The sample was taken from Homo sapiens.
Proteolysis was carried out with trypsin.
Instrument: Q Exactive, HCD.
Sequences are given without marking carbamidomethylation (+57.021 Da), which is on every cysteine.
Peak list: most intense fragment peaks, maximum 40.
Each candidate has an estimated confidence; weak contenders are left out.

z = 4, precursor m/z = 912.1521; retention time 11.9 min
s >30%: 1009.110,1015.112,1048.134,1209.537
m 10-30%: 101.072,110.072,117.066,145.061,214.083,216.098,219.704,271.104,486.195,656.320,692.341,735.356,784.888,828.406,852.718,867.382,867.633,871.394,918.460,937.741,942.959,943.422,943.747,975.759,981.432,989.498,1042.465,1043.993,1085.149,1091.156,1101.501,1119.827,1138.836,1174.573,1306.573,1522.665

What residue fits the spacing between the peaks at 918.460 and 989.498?
A difference of 71.038 is observed; it matches alanine (A), residue mass 71.037.

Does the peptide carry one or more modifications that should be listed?
No, nothing to report.

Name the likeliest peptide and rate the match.
#1 GSSGSQVTNSEGHSEDSDTQSVSAHGQAGPHQQSHK: confident

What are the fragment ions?
m/z 101.072: imm(Q)
m/z 110.072: imm(H)
m/z 117.066: a2
m/z 145.061: b2
m/z 214.083: b3-H2O
m/z 216.098: int(SQ)
m/z 271.104: b4-H2O
m/z 486.195: b6-H2O
m/z 656.320: y12++
m/z 735.356: y14++
m/z 784.888: y15++
m/z 828.406: y16++
m/z 871.394: y25+++
m/z 918.460: y8
m/z 942.959: y18++
m/z 943.422: y27+++
m/z 981.432: y28+++
m/z 989.498: y9
m/z 1015.112: y29+++
m/z 1043.993: y20++
m/z 1048.134: y30+++
m/z 1101.501: y21++
m/z 1119.827: y32+++
m/z 1138.836: y33+++
m/z 1174.573: y11
m/z 1209.537: y23++
m/z 1306.573: y25++

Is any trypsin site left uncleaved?
No site was missed.

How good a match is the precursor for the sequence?
The deviation from the calculated m/z of 912.1500 is +2.3 ppm.

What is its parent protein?
Filaggrin (FLG, P20930), residues 1389 to 1424.